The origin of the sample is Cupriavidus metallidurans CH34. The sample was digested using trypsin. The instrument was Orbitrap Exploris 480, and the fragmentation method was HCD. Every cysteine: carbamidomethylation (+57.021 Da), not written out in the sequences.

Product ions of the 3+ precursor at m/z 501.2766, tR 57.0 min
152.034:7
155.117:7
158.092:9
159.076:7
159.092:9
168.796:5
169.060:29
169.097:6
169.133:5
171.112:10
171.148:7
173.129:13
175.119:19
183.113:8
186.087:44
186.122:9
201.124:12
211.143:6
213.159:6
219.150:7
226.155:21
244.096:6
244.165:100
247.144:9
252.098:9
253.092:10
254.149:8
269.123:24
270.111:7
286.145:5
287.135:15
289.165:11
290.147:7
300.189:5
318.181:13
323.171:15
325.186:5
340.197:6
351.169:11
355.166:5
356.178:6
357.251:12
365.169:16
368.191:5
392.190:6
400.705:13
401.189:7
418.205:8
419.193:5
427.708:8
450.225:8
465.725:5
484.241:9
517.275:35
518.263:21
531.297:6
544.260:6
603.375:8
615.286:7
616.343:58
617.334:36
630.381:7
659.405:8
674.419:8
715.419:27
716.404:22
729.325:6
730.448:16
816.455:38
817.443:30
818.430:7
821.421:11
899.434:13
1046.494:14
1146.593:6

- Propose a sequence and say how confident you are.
  YKDHANVAFVIPK (firm, 99%)

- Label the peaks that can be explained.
  y2 +PK = 244.17, y3 +I = 357.25, y5 +FV = 603.38, y6 +A = 674.42, b4 = 544.26, b5 +A = 615.29, b6 +N = 729.33, b6^2+ = 365.17, b8 +VA = 899.43, b8^2+ = 450.23, b9 +F = 1046.49, y2-H2O = 226.16

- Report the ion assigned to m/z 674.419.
  What appears at m/z 674.419 is y6, namely the last 6 residues (AFVIPK), charge 1+.